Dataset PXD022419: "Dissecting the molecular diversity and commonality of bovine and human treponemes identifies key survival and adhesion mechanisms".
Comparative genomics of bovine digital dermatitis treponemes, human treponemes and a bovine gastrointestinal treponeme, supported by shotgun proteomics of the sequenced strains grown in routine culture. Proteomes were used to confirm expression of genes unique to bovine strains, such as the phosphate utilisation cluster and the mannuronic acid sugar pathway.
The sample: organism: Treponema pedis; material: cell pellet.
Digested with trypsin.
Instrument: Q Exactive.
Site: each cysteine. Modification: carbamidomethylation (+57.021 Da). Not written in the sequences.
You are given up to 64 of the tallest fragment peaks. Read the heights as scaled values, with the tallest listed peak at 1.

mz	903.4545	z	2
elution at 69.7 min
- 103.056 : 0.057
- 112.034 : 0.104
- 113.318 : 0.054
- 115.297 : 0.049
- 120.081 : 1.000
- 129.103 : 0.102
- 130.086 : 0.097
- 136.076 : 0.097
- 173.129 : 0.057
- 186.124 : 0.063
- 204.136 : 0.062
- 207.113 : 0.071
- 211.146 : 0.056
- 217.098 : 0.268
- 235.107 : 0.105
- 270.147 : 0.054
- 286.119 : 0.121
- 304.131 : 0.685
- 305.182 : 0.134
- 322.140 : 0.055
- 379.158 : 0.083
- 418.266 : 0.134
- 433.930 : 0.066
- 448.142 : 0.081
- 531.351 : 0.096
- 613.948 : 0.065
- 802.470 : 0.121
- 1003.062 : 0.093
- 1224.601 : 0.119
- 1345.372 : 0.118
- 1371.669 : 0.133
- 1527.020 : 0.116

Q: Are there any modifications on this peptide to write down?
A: Modifications to report: none.

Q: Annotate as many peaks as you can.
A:
y2 +GK	204.136
y3 +T	305.182
y4 +L	418.266
y5 +L	531.351
y8 +AAE	802.470
y12	1224.601
y13 +F	1371.669
b2 +FS	235.107
b3 +S	322.140
y1-H2O	129.103
y1-NH3	130.086
y2-H2O	186.124
b2-H2O	217.098
b3-H2O	304.131
a2	207.113
int SGYA	379.158
imm(F)	120.081
imm(Y)	136.076

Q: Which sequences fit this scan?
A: FSSLFDSGYAAELLTGK, probability 0.99

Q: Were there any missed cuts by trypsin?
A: No, none.

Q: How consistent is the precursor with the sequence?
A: Computed m/z 903.4514, giving +3.4 ppm error.

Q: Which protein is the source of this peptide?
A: Glycoside hydrolase (TPE_1105, S6A3J0, Treponema pedis), residues 396 to 412.